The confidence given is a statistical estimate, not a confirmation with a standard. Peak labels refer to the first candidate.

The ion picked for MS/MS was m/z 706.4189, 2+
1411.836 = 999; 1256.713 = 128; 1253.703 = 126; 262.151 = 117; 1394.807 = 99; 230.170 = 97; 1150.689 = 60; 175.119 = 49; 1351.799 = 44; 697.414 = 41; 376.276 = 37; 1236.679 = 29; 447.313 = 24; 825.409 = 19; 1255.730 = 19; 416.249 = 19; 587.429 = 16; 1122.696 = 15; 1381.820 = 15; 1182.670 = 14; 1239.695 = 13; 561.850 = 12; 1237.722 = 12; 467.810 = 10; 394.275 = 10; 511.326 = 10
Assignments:
m/z 175.119: y1
m/z 262.151: y2
m/z 825.409: y7
m/z 587.429: b1
m/z 467.810: b4++
m/z 511.326: b5++
m/z 1150.689: b6
m/z 1237.722: b7
m/z 1122.696: a6
m/z 697.414: p-H2O++
m/z 1411.836: p
m/z 230.170: cleaved tag
Shortlist:
- (tmt)-K(tmt)SIFSESR (0.99)
Modified residues: a TMT 6/10/11-plex tag on the N-terminus and a TMT 6/10/11-plex tag on K1 | Elemental formula: C57[13C]8H108N14[15N]2O18 | Calculated monoisotopic mass: 1410.8237 Da | Explained intensity: 71% | Bonds covered: 5 of 7 | Protein: Tripartite motif-containing protein 29 (TRIM29, Q14134) | Residues: 129-136 | Taxon: Homo sapiens | Residues the ladder does not order: S2-F4

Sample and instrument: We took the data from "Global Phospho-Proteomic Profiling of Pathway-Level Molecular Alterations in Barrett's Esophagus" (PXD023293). The sample comes from Homo sapiens. Recorded for this sample: material: esophageal biopsy; multiplexed: Barrett's esophagus, paired adjacent normal and non-Barrett's control biopsies. Proteins were digested with trypsin. The data come from Q Exactive HF-X. Processing: isotope clusters collapsed and converted to charge 1; other peaks left as measured.